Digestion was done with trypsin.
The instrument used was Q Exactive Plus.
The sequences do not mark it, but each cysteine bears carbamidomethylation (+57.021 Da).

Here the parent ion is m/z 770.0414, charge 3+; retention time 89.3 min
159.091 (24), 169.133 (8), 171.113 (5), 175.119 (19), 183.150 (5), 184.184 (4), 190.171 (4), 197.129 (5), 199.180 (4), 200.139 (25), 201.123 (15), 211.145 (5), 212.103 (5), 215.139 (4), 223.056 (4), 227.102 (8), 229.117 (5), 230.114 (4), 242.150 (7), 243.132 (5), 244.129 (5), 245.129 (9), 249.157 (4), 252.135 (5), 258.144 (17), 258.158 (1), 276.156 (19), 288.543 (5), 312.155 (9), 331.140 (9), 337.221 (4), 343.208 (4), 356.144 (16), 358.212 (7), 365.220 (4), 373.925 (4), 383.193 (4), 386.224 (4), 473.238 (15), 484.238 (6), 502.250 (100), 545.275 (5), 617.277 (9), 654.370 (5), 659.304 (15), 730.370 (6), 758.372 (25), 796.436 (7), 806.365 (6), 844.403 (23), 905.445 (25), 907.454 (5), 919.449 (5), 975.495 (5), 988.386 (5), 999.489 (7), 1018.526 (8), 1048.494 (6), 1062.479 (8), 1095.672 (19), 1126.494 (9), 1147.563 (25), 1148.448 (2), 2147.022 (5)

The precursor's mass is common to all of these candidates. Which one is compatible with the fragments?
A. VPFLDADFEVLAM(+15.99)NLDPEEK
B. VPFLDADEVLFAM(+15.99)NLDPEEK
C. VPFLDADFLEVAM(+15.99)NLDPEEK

C = VPFLDADFLEVAM(+15.99)NLDPEEK.

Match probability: 99%
Peak identities:
- a2, 169.133
- int(VA), 171.113
- b2, 197.129
- int(LD-28), 201.123
- int(LE-28), 215.139
- int(PE), 227.102
- int(LD), 229.117
- int(LE), 243.132
- int(PF), 245.129
- y2-18, 258.144
- y2, 276.156
- int(PEE), 356.144
- int(PFL), 358.212
- int(PFLD), 473.238
- y4-18, 484.238
- y4, 502.250
- y5, 617.277
- int(PFLDAD), 659.304
- y6, 730.370
- b7, 758.372
- y7, 844.403
- b8, 905.445
- b9, 1018.526
- y9, 1062.479
- b10, 1147.563